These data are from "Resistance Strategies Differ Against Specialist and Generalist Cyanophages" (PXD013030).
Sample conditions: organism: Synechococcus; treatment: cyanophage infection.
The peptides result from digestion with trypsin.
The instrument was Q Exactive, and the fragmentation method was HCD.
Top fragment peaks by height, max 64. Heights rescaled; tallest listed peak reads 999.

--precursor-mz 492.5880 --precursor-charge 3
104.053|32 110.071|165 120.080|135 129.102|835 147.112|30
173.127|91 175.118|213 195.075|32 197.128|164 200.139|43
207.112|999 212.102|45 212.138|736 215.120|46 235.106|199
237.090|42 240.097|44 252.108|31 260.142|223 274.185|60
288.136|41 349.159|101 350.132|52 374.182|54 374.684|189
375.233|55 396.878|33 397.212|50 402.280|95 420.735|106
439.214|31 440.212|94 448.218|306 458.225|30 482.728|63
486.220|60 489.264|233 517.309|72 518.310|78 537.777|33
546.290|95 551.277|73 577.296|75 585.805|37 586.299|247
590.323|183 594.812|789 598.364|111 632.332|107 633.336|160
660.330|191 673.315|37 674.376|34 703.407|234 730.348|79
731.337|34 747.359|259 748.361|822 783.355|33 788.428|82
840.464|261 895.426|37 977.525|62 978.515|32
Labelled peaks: 104.05 immonium M, 110.07 immonium H, 129.10 a1, 175.12 y1, 212.10 int PN, 252.11 int NH, 260.14 a2, 274.19 y2, 288.14 b2, 349.16 int PNH, 375.23 y3, 396.88 y10+++, 420.74 y7++, 486.22 int PNHH, 489.26 y8++, 537.78 y9-NH3++, 546.29 y9++, 585.81 y10-H2O++, 586.30 y10-NH3++, 590.32 y5, 594.81 y10++, 660.33 y11++, 703.41 y6, 840.46 y7, 977.53 y8
Interpretation: [Carbamidomethyl]-VMPNHHLSQTVR
Probability correct: 75%
Observed mass: 1474.742 Da